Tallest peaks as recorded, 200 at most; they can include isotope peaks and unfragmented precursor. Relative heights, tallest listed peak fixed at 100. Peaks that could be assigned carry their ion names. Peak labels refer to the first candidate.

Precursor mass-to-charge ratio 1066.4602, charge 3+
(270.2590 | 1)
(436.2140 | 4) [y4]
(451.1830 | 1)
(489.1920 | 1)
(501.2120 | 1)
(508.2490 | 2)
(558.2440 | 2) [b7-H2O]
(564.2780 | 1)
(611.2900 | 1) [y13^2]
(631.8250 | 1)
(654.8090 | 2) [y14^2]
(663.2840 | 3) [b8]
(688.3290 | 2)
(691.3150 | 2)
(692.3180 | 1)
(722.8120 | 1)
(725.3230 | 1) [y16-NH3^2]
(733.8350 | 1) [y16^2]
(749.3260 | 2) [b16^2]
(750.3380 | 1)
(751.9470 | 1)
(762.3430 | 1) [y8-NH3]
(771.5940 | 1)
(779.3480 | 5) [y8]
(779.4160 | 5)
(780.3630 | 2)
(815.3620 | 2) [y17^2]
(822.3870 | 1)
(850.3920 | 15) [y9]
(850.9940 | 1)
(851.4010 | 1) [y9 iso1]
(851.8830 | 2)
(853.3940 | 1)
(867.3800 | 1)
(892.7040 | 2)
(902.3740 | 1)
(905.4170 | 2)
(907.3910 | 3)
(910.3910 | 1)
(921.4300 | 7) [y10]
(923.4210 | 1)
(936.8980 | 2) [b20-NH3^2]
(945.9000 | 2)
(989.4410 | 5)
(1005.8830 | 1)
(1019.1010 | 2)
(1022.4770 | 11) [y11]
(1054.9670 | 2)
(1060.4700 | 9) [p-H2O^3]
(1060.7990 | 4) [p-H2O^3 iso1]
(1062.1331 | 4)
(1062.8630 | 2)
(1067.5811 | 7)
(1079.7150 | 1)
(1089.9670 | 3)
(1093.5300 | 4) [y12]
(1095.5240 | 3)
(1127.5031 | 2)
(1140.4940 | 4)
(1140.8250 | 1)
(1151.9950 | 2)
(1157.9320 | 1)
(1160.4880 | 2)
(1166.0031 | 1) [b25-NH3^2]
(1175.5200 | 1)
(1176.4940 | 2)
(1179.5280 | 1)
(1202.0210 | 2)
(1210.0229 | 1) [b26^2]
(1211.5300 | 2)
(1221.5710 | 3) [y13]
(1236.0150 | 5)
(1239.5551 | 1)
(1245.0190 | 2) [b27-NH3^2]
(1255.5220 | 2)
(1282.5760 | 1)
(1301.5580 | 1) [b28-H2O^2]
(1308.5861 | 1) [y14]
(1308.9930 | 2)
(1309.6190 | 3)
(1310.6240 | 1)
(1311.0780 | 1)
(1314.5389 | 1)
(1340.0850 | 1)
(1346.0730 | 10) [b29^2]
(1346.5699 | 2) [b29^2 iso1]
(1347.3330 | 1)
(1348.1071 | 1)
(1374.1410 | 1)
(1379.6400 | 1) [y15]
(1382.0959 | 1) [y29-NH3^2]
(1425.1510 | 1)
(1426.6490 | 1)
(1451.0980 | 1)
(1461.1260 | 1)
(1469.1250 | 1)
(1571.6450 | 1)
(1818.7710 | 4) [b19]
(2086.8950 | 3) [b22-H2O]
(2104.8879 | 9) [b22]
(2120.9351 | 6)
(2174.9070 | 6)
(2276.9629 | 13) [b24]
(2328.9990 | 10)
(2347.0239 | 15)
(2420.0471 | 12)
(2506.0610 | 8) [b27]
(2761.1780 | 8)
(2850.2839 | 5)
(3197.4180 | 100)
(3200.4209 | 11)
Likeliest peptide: AASTSSASSSSRSNSEAYSASQATAASNAASSSR
Conf.: fairly confident
Modifications: none
Cleavages seen: 15 of 33
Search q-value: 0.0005
Source protein: Fibroin 2A (A0A8K1SRZ6)
Residues: 814-847
Measured neutral mass: 3196.359 Da
Residues the ladder does not order: A1-S8, S9-E16, N28-A29, S31-R34

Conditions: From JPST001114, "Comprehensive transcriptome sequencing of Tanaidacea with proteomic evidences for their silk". The sample analysed here came from Zeuxo ezoensis. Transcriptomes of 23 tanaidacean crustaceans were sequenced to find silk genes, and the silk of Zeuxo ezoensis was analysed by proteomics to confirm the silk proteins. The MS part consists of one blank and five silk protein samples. Proteolysis: trypsin. The spectra were recorded on timsTOF Pro.